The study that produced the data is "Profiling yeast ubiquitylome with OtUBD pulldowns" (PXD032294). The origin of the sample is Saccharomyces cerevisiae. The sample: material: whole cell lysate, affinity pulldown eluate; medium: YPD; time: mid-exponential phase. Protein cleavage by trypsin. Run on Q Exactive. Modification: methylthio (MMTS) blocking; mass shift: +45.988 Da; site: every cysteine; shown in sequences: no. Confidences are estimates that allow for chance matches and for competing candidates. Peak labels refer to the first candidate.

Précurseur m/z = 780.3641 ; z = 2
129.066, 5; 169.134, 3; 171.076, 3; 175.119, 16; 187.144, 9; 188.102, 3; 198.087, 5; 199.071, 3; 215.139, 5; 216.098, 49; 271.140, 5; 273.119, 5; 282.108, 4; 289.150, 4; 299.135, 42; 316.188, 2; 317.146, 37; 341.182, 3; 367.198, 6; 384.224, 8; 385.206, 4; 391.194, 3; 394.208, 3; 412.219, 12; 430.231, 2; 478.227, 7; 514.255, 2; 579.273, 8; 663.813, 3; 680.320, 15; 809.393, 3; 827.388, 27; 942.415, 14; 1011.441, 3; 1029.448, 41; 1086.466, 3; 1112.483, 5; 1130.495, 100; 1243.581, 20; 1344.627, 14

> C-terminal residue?
Arginine, symbol R.

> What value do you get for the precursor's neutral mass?
Result 1558.714 Da; calc: (m/z − 1.00728) × 2.

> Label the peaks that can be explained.
175.119: y1, 391.194: y3, 478.227: y4, 579.273: y5, 680.320: y6, 827.388: y7, 942.415: y8, 1029.448: y9, 1130.495: y10, 1243.581: y11, 1344.627: y12, 216.098: b2, 317.146: b3, 430.231: b4, 273.119: y2-NH3, 1011.441: y9-H2O, 1112.483: y10-H2O, 663.813: y12-H2O^2, 198.087: b2-H2O, 199.071: b2-NH3, 299.135: b3-H2O, 412.219: b4-H2O, 514.255: b5-NH3, 188.102: a2, 289.150: a3, 187.144: internal TI-CO, 215.139: internal TI, 316.188: internal TIT

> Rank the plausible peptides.
#1 TNTITSDFTTSTDR (secure, 99%)

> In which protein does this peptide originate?
Pheromone alpha factor receptor (STE2, D6VTK4), residues 305 to 318.

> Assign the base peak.
The signal at m/z 1130.495 is annotated y10: the last 10 residues (TSDFTTSTDR), charge 1+.